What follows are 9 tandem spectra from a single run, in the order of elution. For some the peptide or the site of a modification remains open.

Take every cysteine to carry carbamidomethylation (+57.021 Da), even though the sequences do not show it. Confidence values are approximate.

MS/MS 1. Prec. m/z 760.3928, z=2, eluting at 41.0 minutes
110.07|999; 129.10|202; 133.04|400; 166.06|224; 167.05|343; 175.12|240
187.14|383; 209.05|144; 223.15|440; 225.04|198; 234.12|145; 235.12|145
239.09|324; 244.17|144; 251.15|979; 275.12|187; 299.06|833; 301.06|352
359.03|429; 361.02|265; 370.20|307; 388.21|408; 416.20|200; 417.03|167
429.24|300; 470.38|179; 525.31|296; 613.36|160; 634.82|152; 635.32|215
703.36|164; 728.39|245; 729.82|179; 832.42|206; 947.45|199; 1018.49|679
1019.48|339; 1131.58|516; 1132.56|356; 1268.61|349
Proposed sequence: LHHLADETAAVWR picked at isotope +1
Estimated probability: 99%
Alternatives: none
PTMs: none
Bonds covered: 6 of 12
Species: Nitrospira moscoviensis
Neutral mass: 1518.771 Da (M+1 peak)
What each peak is: 110.07 = imm. H | 175.12 = y1 | 223.15 = a2 | 251.15 = b2 | 275.12 = int HH | 370.20 = b3-H2O | 388.21 = b3 | 634.82 = y11(2+) | 635.32 = y11(2+)+i | 832.42 = y7 | 947.45 = y8 | 1018.49 = y9 | 1131.58 = y10

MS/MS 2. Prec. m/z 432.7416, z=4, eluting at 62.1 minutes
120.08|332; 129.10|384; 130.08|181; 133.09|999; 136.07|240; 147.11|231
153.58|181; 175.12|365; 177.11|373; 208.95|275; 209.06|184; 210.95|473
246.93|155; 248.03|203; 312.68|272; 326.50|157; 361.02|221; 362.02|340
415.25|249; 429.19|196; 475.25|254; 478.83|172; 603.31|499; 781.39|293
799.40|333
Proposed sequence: QYHVGTLILVGADNVK picked at isotope +1
Estimated probability: 90%
Alternatives: none
PTMs: none
Bonds covered: 4 of 15
Species: Nitrospira moscoviensis
Neutral mass: 1726.937 Da (M+1 peak)
What each peak is: 129.10 = y1-H2O | 130.08 = y1-NH3 | 136.07 = imm. Y | 147.11 = y1 | 429.19 = b3 | 475.25 = y4 | 603.31 = y6 | 781.39 = b7-H2O

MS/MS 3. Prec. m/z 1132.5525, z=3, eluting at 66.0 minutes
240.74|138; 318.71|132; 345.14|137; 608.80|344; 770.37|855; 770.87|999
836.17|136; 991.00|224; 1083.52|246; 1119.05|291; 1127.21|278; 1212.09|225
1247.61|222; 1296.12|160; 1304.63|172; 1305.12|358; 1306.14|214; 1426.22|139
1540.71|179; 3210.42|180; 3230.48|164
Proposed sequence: TGADLSNKNAWAADVIIDHSVPGNENRPNYR picked at isotope +1
Estimated probability: 85%
Alternatives: none
PTMs: none
Bonds covered: 8 of 30
Species: Nitrospira moscoviensis
Neutral mass: 3394.636 Da (M+1 peak)
What each peak is: 345.14 = b4 | 608.80 = y10(2+) | 770.37 = y13(2+) | 770.87 = y13(2+)+i | 1083.52 = y19(2+) | 1119.05 = y20(2+) | 1212.09 = y21(2+) | 1247.61 = y22(2+) | 1296.12 = y23-NH3(2+) | 1304.63 = y23(2+) | 1305.12 = y23(2+)+i

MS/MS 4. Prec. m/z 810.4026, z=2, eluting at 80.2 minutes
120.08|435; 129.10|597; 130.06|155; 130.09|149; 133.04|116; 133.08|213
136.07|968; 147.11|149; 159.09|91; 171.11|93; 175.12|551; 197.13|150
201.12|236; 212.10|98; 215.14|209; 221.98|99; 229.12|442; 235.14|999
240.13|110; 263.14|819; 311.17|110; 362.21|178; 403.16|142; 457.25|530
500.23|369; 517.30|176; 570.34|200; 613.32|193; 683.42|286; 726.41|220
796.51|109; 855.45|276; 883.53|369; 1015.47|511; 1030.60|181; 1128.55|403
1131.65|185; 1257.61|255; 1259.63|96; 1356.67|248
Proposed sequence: YVVELCELIGMHR picked at isotope +1
Estimated probability: 99%
Alternatives: none
PTMs: only the fixed ones
Bonds covered: 9 of 12
Species: Nitrospira moscoviensis
Neutral mass: 1618.791 Da (M+1 peak)
What each peak is: 133.04 = imm. C(cam) | 136.07 = imm. Y | 171.11 = int IG | 175.12 = y1 | 201.12 = int VE-CO | 229.12 = int VE | 235.14 = a2 | 263.14 = b2 | 362.21 = b3 | 403.16 = int ELC | 500.23 = y4 | 613.32 = y5 | 726.41 = y6 | 855.45 = y7 | 1015.47 = y8 | 1128.55 = y9 | 1257.61 = y10 | 1356.67 = y11

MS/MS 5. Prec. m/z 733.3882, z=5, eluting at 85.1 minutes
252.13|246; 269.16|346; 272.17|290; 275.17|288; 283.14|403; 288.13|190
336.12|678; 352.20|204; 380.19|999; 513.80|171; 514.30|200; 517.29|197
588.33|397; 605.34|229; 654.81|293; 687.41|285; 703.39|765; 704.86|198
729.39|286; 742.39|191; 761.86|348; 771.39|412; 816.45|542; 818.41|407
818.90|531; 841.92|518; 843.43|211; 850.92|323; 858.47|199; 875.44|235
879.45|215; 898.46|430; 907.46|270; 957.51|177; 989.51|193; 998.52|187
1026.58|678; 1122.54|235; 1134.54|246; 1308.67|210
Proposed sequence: ELMVQVHDTVPHTVNIVTAGNPPGQPIEVALEAGK picked at isotope +2
Estimated probability: 80%
Alternatives: ELMVQVHDTVPHTVNIVTAGN[Deamidated]PPGQPIEVALEAGK picked at isotope +1 5%
The 1 Da shift has two readings: isotope or deamidation.
Species: Nitrospira moscoviensis
Neutral mass: 3661.905 Da (M+2 peak)
What each peak is (best match): 252.13 = int PPG | 275.17 = y3 | 283.14 = int PGQ | 380.19 = int PPGQ | 513.80 = y10(2+) | 514.30 = y10(2+)+i | 517.29 = y5 | 588.33 = y6 | 687.41 = y7 | 703.39 = y14(2+) | 729.39 = precursor-H2O(5+) | 816.45 = y8 | 841.92 = b15-H2O(2+) | 850.92 = b15(2+) | 898.46 = b16-H2O(2+) | 907.46 = b16(2+) | 998.52 = b18-H2O(2+) | 1026.58 = y10 | 1134.54 = b10-H2O

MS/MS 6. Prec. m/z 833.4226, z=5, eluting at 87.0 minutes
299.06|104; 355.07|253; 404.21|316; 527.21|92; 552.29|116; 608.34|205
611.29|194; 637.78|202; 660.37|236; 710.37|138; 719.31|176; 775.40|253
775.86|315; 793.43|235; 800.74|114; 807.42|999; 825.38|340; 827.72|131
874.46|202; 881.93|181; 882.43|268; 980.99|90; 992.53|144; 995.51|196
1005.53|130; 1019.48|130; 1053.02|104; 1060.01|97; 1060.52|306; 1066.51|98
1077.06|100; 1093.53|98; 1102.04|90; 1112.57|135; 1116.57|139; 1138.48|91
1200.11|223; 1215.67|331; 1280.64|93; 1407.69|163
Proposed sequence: HELEDYVNHHYLVLPVVDNAGRPWSLDGKPVYCLR picked at isotope +2
Estimated probability: 85%
Alternatives: none
PTMs: only the fixed ones
Bonds covered: 10 of 34
Species: Nitrospira moscoviensis
Neutral mass: 4162.077 Da (M+2 peak)
What each peak is: 404.21 = y6(2+) | 611.29 = y4 | 637.78 = b10(2+) | 710.37 = y5 | 719.31 = b11(2+) | 775.86 = b12(2+) | 807.42 = y6 | 825.38 = b13(2+) | 881.93 = b14(2+) | 992.53 = y8 | 1093.53 = y19-NH3(2+) | 1102.04 = y19(2+) | 1200.11 = y21(2+)

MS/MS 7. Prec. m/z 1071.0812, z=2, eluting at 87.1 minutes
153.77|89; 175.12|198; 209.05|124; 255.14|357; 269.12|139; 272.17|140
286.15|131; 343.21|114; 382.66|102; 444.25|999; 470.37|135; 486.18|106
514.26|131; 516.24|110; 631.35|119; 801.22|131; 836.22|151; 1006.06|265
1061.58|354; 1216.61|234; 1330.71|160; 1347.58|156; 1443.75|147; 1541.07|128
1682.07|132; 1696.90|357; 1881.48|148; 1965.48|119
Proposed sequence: ERVELAIISLAAVSEDTAPR picked at isotope +1
Estimated probability: 90%
Alternatives: none
PTMs: none
Bonds covered: 8 of 19
Species: Nitrospira moscoviensis
Neutral mass: 2140.148 Da (M+1 peak)
What each peak is: 175.12 = y1 | 255.14 = y2-NH3 | 269.12 = b2-NH3 | 272.17 = y2 | 286.15 = b2 | 343.21 = y3 | 444.25 = y4 | 514.26 = b4 | 1006.06 = y19(2+) | 1061.58 = precursor-H2O(2+) | 1216.61 = y12 | 1696.90 = b16

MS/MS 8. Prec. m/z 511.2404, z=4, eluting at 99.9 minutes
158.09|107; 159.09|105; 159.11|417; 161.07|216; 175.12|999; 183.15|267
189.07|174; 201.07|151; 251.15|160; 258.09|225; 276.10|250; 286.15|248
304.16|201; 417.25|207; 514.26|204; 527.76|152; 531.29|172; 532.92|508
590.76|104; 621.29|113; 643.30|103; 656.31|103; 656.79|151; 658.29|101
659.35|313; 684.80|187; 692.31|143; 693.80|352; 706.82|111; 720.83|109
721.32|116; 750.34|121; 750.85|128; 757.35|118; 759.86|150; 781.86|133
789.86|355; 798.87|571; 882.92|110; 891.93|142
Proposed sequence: AGMSVPIAFAVWDGANIER with a calcium ion in place of two protons (+37.947 Da) (unlocalised)
Estimated probability: 90%
Alternatives: none
Species: Nitrospira moscoviensis
Neutral mass: 2040.932 Da
What each peak is: 158.09 = y1-NH3 | 159.09 = imm. W | 161.07 = int GM-CO | 175.12 = y1 | 189.07 = int GM | 258.09 = int GMS-H2O | 276.10 = int GMS | 286.15 = y2-H2O | 304.16 = y2 | 417.25 = y3 | 514.26 = y4-NH3 | 531.29 = y4 | 658.29 = y11(2+) | 659.35 = y6 | 684.80 = y12-H2O(2+) | 693.80 = y12(2+) | 750.34 = y13(2+) | 789.86 = y14-H2O(2+) | 798.87 = y14(2+) | 882.92 = y16-H2O(2+) | 891.93 = y16(2+)

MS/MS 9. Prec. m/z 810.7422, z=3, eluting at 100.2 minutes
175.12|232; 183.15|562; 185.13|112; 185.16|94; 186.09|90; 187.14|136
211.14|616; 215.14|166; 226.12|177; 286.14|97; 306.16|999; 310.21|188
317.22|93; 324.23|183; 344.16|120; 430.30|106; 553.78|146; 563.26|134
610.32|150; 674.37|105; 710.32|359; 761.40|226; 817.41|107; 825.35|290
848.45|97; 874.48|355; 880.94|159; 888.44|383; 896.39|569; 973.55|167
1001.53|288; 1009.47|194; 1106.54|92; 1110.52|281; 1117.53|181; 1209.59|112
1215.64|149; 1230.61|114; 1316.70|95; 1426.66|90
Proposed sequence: LPIVSAVGHETDVTLADFAADMR picked at isotope +2
Estimated probability: 99%
Alternatives: none
PTMs: none
Bonds covered: 11 of 22
Species: Nitrospira moscoviensis
Neutral mass: 2429.205 Da (M+2 peak)
What each peak is: 175.12 = y1 | 183.15 = a2 | 185.13 = int LA | 187.14 = int TL-CO | 211.14 = b2 | 215.14 = int TL | 306.16 = y2 | 310.21 = int PIV | 324.23 = b3 | 563.26 = y5 | 610.32 = b12(2+) | 710.32 = y6 | 825.35 = y7 | 896.39 = y8 | 1009.47 = y9 | 1110.52 = y10 | 1209.59 = y11

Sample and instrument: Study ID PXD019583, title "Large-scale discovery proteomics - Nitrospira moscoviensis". The specimen is from Nitrospira moscoviensis. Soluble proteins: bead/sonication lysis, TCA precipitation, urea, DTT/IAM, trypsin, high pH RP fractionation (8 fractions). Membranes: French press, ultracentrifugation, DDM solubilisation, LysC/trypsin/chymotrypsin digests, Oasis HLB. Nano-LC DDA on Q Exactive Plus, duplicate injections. Sample details: run type: fraction series; strain: M-1; genome: NZ_CP011801.1; material: cells; medium: NOB mineral salts medium with nitrite; setting: membrane bioreactor, steady state; extract: soluble protein fraction, high pH reversed-phase fractionated; fraction: high pH fraction 6. Protein cleavage by trypsin.